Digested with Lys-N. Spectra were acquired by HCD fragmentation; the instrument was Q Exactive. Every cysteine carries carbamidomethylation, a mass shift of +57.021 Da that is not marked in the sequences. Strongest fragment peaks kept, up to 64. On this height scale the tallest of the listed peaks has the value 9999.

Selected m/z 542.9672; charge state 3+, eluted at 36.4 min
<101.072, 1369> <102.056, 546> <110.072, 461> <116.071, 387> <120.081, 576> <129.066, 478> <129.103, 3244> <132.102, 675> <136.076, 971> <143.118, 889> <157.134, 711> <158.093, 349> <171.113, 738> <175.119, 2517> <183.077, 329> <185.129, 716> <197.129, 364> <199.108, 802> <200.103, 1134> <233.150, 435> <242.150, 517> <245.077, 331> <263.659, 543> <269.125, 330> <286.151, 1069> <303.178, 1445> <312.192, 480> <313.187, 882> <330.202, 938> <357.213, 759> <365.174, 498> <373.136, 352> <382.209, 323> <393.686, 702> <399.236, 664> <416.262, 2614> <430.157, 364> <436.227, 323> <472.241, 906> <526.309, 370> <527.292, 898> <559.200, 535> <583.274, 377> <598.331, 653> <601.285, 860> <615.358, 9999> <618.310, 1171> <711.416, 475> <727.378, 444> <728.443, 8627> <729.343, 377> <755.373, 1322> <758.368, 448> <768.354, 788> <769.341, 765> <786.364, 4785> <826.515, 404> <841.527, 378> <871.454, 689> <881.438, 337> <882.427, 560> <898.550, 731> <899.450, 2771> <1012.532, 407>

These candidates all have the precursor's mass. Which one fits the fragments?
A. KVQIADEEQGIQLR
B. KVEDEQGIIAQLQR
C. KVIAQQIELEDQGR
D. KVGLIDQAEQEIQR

Answer: B
In terms of matched b and y ions, the counts are 2 for A, 16 for B, 1 for C and 3 for D.

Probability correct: 0.99
Ions assigned:
101.072: immonium Q
102.056: immonium E
143.118: internal-GI-28
157.134: internal-IA-28
158.093: y1-17
171.113: internal-GI
175.119: y1
185.129: internal-IA
200.103: internal-AQ
242.150: internal-QL
245.077: internal-ED
286.151: y2-17
303.178: y2
313.187: internal-IAQ
357.213: b3
365.174: b6^2+
373.136: internal-DEQ
393.686: b7^2+
399.236: y3-17
416.262: y3
430.157: internal-DEQG
472.241: b4
526.309: y4-18
527.292: y4-17
583.274: b5-18
598.331: y5-17
601.285: b5
615.358: y5
711.416: y6-17
728.443: y6
729.343: b6
758.368: a7
768.354: b7-18
769.341: b7-17
786.364: b7
841.527: y7
871.454: a8
881.438: b8-18
882.427: b8-17
898.550: y8
899.450: b8
1012.532: b9